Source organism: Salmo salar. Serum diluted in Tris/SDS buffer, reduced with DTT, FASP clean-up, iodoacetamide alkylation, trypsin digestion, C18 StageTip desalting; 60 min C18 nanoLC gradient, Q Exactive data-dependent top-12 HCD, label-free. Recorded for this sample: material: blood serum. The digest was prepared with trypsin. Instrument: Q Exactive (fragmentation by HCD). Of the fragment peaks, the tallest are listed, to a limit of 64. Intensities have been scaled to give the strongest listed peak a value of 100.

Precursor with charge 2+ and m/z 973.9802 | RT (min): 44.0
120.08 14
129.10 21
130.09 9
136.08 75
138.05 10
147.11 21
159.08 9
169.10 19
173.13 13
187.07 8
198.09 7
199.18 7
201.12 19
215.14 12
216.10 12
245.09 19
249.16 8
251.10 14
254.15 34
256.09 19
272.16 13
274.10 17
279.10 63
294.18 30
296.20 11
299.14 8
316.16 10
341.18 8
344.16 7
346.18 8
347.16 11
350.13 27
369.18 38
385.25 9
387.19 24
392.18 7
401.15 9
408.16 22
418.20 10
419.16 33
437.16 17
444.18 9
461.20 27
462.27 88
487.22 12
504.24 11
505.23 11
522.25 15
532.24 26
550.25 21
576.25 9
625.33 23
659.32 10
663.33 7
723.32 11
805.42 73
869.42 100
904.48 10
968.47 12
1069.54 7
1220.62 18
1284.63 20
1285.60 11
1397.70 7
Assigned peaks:
y1+ 147.11
y2+ 294.18
y4+ 462.27
y5+ 625.33
y7+ 869.42
y9+ 1069.54
y11+ 1284.63
y12+ 1397.70
b2+ 279.10
b3+ 350.13
b4+ 437.16
b5+ 550.25
y1-H2O+ 129.10
y1-NH3+ 130.09
y7-CH4SO+ 805.42
y11-CH4SO+ 1220.62
b4-H2O+ 419.16
b5-H2O+ 532.24
a2+ 251.10
a5+ 522.25
int. AS 159.08
int. PA 169.10
int. SL-CO 173.13
int. DA 187.07
int. TN-H2O 198.09
int. SL 201.12
int. IT 215.14
int. TN 216.10
int. PM[Oxidation] 245.09
int. ASL-H2O 254.15
int. DAS-H2O 256.09
int. ASL 272.16
int. DAS 274.10
int. PAF 316.16
int. ASLI 385.25
int. DASL 387.19
int. PM[Oxidation]Y 408.16
int. PM[Oxidation]YPA 576.25
int. PM[Oxidation]YPAF 723.32
immonium F 120.08
immonium Y 136.08
Peptide matches:
#1 YDASLITNTVPM[Oxidation]YPAFK: secure, 99%
Modified residues: oxidation on M12 | Formula: C90H135N19O27S | Calculated monoisotopic mass: 1945.9496 Da | Precursor mass error: -1.9 ppm | Matched intensity: 79% | Backbone bonds with an ion: 11 of 16 | Precursor neutral mass: 1945.946 Da | Order not fixed by the main ion series: Y1-D2, T7-N8, T9-V10, P11-M12, P14-A15